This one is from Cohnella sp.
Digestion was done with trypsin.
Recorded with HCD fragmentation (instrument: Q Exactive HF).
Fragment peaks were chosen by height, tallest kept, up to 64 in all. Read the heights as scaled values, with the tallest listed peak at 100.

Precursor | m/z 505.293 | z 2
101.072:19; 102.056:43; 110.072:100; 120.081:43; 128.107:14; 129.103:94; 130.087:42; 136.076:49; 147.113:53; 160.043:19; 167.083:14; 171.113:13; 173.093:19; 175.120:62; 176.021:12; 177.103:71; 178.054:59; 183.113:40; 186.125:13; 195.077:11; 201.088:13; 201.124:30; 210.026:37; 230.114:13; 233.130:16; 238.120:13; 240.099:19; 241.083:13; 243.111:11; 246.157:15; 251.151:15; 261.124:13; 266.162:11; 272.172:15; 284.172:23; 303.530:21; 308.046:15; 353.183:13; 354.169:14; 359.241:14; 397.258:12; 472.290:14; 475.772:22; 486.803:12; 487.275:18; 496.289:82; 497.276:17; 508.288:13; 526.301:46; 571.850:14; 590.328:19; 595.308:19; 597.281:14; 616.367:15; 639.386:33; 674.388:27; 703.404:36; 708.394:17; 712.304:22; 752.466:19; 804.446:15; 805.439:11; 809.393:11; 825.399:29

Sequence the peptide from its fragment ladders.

The precursor m/z of 505.293 at charge 2+ translates to a neutral mass of 1008.571 Da.

Beginning at water plus a proton (19.018), read the y ions from the C-terminus:
y1 147.113: +128.095 = K
y2 284.172: +137.059 = H
y3 397.258: +113.086 = L/I
y4 526.301: +129.043 = E
y5 639.386: +113.085 = L/I
y6 752.466: +113.080 = L/I
MH+ - last y ion: 257.11 = tentatively A + W, or E + Q, order unknown

Putting the steps together: [257.11]LLELHK. This is not a full sequence. Leu and Ile weigh the same, so both are written L.

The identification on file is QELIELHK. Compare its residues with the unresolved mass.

- QE: calculated 257.101, observed 257.11
Its calculated mass is 1008.560 Da, and the precursor gives 1008.571.

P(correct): 90%
Interpreted peaks:
Imm-H 110.07
y1-18 129.10
parent-18^2+ 496.29
y1 147.11
y4 526.30
Imm-E 102.06
y1-17 130.09
y5 639.39
y2 284.17
b2-18 240.10
b5-18 595.31
y6 752.47
a1 101.07
b6-18 708.39
b3-17 354.17
y4-18 508.29
a2 230.11
b2-17 241.08
b3-18 353.18
y3 397.26
y2-18 266.16